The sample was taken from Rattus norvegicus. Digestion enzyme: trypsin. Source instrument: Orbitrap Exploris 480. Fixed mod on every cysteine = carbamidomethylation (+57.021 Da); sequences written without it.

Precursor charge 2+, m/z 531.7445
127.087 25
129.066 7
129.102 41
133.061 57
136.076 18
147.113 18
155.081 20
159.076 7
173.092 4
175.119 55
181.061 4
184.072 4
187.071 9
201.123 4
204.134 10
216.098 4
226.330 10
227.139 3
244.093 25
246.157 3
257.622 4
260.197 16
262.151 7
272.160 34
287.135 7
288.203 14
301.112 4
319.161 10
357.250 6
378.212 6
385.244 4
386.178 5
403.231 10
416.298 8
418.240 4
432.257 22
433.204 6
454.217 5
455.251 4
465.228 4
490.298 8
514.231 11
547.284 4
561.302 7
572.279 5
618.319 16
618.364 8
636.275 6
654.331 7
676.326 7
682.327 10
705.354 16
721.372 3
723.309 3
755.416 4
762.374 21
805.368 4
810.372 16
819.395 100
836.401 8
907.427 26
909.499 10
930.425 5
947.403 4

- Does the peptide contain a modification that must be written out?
  Nope.

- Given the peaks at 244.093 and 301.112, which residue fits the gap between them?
  Subtraction gives 57.019, which matches the residue mass of glycine (G) (57.021).

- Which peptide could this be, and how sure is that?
  1) DQGGSGEGLSR | 0.99

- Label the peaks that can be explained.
  * 175.119 = y1
* 262.151 = y2
* 432.257 = y4
* 561.302 = y5
* 618.319 = y6
* 705.354 = y7
* 762.374 = y8
* 819.395 = y9
* 244.093 = b2
* 301.112 = b3
* 930.425 = y10-NH3
* 465.228 = y10-H2O 2+
* 216.098 = a2
Another precursor seems to contribute: DNRQPAPGHQTTLR, charge 3, m/z 530.94; its peaks: y2 288.203, b3 386.178, y4 490.298, b6 682.327, y6 755.416, b8 836.401